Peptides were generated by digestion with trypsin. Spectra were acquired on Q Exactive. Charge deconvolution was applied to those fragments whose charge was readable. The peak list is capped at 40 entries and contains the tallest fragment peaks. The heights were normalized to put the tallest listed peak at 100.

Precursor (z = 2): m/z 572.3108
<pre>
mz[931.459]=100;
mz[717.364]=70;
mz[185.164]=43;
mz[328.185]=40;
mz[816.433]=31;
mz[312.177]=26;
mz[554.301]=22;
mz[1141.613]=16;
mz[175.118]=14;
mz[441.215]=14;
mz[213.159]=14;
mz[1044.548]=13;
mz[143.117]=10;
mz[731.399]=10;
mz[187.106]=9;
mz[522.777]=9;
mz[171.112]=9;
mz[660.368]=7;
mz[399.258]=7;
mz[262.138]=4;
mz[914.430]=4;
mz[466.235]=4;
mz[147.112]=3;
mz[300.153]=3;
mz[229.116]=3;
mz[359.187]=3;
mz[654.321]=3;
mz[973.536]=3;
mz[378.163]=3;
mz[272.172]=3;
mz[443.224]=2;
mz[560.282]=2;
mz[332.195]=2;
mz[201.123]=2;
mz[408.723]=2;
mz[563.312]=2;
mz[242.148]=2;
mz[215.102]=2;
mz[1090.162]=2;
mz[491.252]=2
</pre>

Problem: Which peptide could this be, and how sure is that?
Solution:
* VLDVYIEHR (prob. 99%)

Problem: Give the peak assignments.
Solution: 175.118 y1, 185.164 a2, 187.106 int(DV-CO), 201.123 int(LD-CO), 213.159 b2, 215.102 int(DV), 229.116 int(LD), 312.177 y2, 328.185 b3, 359.187 y5 2+, 378.163 int(DVY), 408.723 y6 2+, 441.215 y3, 466.235 y7 2+, 491.252 int(LDVY), 522.777 y8 2+, 554.301 y4, 563.312 p-H2O 2+, 717.364 y5, 816.433 y6, 914.430 y7-NH3, 931.459 y7, 1044.548 y8